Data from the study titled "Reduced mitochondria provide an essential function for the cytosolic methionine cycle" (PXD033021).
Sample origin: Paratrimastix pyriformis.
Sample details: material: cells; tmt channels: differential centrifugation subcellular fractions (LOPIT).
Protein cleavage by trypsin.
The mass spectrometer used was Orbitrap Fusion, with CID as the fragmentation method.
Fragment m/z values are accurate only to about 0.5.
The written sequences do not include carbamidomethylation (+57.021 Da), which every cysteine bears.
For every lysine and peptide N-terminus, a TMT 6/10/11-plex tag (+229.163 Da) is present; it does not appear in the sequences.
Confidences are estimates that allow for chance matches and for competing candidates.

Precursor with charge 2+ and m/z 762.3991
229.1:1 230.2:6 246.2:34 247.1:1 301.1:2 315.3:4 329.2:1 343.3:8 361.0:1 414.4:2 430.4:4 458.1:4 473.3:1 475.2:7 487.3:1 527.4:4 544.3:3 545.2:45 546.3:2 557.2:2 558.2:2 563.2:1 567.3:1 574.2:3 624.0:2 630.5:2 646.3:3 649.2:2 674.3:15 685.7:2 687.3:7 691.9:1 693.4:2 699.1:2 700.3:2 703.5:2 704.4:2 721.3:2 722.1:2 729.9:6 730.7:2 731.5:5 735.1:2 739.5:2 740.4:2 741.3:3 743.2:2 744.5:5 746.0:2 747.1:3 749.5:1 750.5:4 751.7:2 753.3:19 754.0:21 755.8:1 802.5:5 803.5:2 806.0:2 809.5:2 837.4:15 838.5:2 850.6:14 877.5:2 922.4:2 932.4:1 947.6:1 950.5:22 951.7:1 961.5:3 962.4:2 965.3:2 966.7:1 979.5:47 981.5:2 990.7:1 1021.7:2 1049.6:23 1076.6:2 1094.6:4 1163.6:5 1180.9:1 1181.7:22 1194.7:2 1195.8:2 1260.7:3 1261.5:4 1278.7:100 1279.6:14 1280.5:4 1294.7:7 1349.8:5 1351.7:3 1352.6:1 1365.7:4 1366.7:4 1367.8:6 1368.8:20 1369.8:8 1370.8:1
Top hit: LSDEYLVNDAR
Confidence: very strong
Chemical formula: C63[13C]4H107N16[15N]O23 | Calculated monoisotopic mass: 1522.7830 Da | Backbone bonds with an ion: 10 of 10 | Source protein: Phthiocerol synthesis polyketide synthase type I PpsE (PAPYR_3712, A0ABQ8ULC0) | Residues: 2147-2157 | Protein's organism: Paratrimastix pyriformis | Precursor neutral mass: 1522.784 Da
Fragment assignments: 246.2 [y2] | 475.2 [y4] | 574.2 [y5] | 687.3 [y6] | 850.6 [y7] | 979.5 [y8] | 1094.6 [y9] | 1181.7 [y10] | 343.3 [b1] | 430.4 [b2] | 545.2 [b3] | 674.3 [b4] | 837.4 [b5] | 950.5 [b6] | 1049.6 [b7] | 1163.6 [b8] | 1278.7 [b9] | 1349.8 [b10] | 961.5 [y8-H2O] | 1076.6 [y9-H2O] | 527.4 [b3-H2O] | 1260.7 [b9-H2O] | 1261.5 [b9-NH3] | 315.3 [a1] | 646.3 [a4] | 1021.7 [a7] | 753.3 [p-H2O²⁺] | 546.3 [b3 M+1] | 838.5 [b5 M+1] | 962.4 [y8-H2O M+1] | 1279.6 [b9 M+1]